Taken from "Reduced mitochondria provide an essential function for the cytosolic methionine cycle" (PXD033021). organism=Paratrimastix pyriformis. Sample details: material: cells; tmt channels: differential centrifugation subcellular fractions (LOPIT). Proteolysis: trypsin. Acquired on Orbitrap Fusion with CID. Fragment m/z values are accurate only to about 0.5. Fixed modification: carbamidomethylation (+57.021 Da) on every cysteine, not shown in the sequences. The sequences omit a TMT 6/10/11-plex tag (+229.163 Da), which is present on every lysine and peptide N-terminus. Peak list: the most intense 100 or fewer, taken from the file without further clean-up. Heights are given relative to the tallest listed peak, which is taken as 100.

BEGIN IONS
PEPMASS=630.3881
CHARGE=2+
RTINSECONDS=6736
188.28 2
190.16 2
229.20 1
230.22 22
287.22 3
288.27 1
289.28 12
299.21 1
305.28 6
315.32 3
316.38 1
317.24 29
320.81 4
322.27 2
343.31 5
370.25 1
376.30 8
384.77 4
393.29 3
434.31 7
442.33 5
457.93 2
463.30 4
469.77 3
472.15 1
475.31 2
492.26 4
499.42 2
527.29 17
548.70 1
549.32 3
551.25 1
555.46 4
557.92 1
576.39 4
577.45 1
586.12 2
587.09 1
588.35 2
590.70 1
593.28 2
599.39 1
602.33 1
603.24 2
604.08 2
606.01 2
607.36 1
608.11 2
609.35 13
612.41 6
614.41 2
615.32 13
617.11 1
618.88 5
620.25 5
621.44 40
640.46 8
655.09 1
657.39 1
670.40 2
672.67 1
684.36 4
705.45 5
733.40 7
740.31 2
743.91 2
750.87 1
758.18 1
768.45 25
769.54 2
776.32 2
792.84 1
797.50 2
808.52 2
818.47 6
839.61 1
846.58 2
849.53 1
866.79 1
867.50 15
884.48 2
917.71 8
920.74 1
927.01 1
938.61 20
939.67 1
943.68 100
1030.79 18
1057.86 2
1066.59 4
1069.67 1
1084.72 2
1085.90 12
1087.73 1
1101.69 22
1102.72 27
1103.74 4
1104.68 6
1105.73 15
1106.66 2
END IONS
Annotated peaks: y2 +FR = 322.27, y3 +A = 393.29, y4 +V = 492.26, y5 +Q = 620.25, y6 +L = 733.40, y7 +L = 846.58, y8 +P = 943.68, b1 +S = 317.24, b3 +PL = 527.29, b4 +L = 640.46, b5 +Q = 768.45, b6 +V = 867.50, b7 +A = 938.61, b8 +F = 1085.90, y2-NH3 = 305.28, y3-NH3 = 376.30, a1 = 289.28, a3 = 499.42, a4 = 612.41, precursor-H2O++ = 621.44, b5 iso1 = 769.54, b7 iso1 = 939.67
Match: SPLLQVAFR (99%)
Modifications: only the fixed ones
Precursor mass error: +1.3 ppm
Intensity explained: 52%
Bonds covered: 8 of 8
Protein's organism: Paratrimastix pyriformis
Residues whose order the peaks leave open: none